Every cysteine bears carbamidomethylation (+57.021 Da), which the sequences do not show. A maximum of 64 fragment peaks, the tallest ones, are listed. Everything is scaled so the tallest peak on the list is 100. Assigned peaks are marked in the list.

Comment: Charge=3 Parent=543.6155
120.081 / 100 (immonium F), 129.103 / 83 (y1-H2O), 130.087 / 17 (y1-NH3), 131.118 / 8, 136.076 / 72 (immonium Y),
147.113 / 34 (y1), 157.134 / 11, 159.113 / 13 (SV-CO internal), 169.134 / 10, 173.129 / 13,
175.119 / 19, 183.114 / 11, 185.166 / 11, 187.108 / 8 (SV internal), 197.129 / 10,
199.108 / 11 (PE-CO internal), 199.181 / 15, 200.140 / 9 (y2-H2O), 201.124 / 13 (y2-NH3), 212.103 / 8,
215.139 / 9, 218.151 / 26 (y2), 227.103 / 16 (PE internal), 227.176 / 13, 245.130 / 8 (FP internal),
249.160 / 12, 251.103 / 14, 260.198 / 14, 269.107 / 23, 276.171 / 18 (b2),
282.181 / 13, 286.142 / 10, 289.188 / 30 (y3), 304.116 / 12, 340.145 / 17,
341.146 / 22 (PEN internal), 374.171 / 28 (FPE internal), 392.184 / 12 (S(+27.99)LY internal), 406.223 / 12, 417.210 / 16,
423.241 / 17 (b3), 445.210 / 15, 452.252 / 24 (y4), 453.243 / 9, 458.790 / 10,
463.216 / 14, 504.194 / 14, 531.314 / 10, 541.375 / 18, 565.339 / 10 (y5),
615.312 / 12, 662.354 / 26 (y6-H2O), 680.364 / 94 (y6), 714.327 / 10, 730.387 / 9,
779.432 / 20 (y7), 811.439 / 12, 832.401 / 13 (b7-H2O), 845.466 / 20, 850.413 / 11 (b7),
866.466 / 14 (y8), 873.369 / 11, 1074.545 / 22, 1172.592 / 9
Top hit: FKFPENSVS(+27.99)LYAAK, 0.90
PTMs: formylation on S9
Theoretical neutral mass: 1627.8246 Da
Precursor error: +0.0 ppm
Bonds covered: 10 of 13
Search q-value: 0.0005
Taxon: Sordaria macrospora
Neutral mass: 1627.825 Da
Order not shown by the fragments: F1-K2, P4-N6

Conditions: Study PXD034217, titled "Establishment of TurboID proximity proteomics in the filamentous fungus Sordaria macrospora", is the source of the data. Biological source: Sordaria macrospora. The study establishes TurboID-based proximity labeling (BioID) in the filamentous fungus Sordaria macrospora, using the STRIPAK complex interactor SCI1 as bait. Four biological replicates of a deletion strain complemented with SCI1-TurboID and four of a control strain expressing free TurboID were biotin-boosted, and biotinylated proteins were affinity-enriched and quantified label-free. The sample: material: mycelium; medium: Sordaria Westergaard's medium with 50 nM biotin and 40 mg/L arginine; time: 4 days growth; treatment: biotin boost 10 µM, 30 min; extract: biotin affinity purification (Strep-Tactin). Enzyme: trypsin. Measurements were performed with Q Exactive HF as the instrument. Processing: isotope clusters collapsed and converted to charge 1; other peaks left as measured.